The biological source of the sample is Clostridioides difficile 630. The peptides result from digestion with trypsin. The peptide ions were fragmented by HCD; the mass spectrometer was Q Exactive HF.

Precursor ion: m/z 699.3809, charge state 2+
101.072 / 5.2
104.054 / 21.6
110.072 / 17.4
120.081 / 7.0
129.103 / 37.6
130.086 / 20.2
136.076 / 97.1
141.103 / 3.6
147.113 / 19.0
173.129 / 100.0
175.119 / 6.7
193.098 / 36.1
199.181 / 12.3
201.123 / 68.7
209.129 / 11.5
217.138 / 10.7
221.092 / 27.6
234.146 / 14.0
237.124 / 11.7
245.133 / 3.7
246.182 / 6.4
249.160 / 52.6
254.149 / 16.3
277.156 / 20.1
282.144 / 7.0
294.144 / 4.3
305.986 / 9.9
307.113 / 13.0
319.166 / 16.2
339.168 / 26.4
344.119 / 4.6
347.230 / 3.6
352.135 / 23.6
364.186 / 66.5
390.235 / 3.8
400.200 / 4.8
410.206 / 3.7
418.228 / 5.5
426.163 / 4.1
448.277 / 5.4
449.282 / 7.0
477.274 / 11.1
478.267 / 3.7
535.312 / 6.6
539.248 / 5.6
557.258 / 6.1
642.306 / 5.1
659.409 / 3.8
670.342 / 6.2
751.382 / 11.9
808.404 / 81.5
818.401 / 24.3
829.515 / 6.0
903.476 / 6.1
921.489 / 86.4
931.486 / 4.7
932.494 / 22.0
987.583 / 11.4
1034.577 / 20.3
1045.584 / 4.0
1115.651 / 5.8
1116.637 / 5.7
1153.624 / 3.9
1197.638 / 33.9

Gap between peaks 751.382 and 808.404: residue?
It works out to 57.022, which fits glycine (G) (residue mass 57.021).

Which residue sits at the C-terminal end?
K = lysine.

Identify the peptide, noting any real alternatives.
TVYIIGSESTISK 0.99

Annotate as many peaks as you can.
y1-18 129.103; y1-17 130.086; Imm-Y 136.076; y1 147.113; a2 173.129; b2 201.123; y2 234.146; internal YI-28 249.160; internal YI 277.156; y3 347.230; b3 364.186; y4 448.277; b4 477.274; y5 535.312; y7 751.382; y8 808.404; y9-18 903.476; y9 921.489; y10 1034.577; y11 1197.638

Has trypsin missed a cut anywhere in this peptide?
None.